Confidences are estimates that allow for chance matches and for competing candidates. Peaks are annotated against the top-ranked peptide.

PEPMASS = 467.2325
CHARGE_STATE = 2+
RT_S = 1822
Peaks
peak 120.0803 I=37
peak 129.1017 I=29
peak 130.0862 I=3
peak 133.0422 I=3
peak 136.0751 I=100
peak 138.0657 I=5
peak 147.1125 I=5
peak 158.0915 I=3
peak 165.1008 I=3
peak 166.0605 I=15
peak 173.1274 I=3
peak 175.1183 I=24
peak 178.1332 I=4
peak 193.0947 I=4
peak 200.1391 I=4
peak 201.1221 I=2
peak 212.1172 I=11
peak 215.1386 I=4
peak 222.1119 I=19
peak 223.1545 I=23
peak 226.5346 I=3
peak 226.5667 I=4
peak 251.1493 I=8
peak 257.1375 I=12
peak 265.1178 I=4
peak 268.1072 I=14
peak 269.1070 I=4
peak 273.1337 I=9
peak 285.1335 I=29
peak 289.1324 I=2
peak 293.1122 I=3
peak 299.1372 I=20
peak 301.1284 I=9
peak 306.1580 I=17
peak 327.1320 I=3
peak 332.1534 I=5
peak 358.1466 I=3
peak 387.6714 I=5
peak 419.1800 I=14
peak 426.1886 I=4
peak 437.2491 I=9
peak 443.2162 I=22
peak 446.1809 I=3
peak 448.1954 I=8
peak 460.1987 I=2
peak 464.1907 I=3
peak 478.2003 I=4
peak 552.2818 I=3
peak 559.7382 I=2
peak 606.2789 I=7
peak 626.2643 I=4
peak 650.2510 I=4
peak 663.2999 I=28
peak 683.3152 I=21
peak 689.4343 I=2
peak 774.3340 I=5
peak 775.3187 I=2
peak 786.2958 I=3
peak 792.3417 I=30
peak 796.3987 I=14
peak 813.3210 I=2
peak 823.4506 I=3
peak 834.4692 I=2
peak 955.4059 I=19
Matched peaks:
- 175.1183: y1
- 437.2491: y3
- 683.3152: y5
- 796.3987: y6
- 251.1493: b2
- 158.0915: y1-NH3
- 223.1545: a2
- 136.0751: immonium Y
ID: HIMDYVR
Certainty: 0.85
Formula: C41H64N12O11S | Explained intensity: 30% | Backbone bonds with an ion: 4 of 6 | From protein: Glycosyltransferase (Ferpe_0502, H9UAU7) | Residues: 174-180 | Taxon: Fervidobacterium pennivorans | Observed mass: 932.450 Da | Peptide ends: one end was not made by the enzyme | Order taken from the database: M3-D4, Y5-V6

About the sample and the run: The sample was obtained from Fervidobacterium pennivorans DSM 9078. Experimental condition: strain: DSM 9078; genome: CP003260. Cleavage enzyme: trypsin. Which instrument? Orbitrap Exploris 480.